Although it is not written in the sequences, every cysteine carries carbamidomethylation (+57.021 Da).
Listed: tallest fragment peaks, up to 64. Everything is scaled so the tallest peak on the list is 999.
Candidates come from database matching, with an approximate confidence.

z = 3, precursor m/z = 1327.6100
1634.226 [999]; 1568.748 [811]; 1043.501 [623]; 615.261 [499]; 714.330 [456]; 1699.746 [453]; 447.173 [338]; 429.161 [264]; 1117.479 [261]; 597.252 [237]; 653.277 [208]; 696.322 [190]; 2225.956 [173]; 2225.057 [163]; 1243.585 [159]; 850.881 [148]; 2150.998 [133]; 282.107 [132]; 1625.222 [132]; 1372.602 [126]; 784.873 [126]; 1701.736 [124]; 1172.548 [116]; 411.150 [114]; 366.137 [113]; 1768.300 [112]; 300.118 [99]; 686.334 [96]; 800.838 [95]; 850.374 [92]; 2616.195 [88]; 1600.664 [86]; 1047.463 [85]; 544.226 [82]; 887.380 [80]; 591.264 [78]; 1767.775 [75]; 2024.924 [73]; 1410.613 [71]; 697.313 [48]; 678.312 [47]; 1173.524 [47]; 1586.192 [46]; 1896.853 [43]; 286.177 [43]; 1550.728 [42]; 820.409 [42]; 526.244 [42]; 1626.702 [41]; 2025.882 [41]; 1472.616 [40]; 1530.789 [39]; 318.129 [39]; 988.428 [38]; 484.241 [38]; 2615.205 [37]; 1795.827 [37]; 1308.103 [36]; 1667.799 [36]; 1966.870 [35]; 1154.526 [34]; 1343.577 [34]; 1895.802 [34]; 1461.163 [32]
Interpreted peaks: 591.26 is y5 | 1043.50 is y9 | 1172.55 is y10 +E | 1243.59 is y11 +A | 1372.60 is y12 +E | 1568.75 is y14 +PV | 784.87 is y14^2 | 1667.80 is y15 +V | 2151.00 is y19 | 2615.21 is y23 | 1308.10 is y23^2 | 1634.23 is y29^2 | 318.13 is b3 +(ac)-STS | 447.17 is b4 +E | 544.23 is b5 +P | 615.26 is b6 +A | 714.33 is b7 +V | 1701.74 is b16 | 686.33 is y6-18 | 1154.53 is y10-18 | 678.31 is y12-17^2 | 1550.73 is y14-18 | 1625.22 is y29-18^2 | 300.12 is b3-18 | 429.16 is b4-18 | 597.25 is b6-18 | 696.32 is b7-18 | 1461.16 is b27-17^2 | 653.28 is internal PPEEAE | 697.31 is internal PQNIED | 2616.20 is y23 iso1
Interpretation: (ac)-STSEPAVPPEEAEPHTEPEEQVPVEAEPQNIEDEAK
Posterior probability: 0.90
Modified residues: acetylation on the N-terminus
Calculated monoisotopic mass: 3979.7971 Da
Share of listed intensity explained: 68%
Protein match: Aspartyl/asparaginyl beta-hydroxylase (ASPH, Q12797)
Protein's organism: Homo sapiens
Precursor neutral mass: 3979.808 Da

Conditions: The specimen is from Homo sapiens. Digestion of the proteins employed trypsin. The fragments were produced by HCD.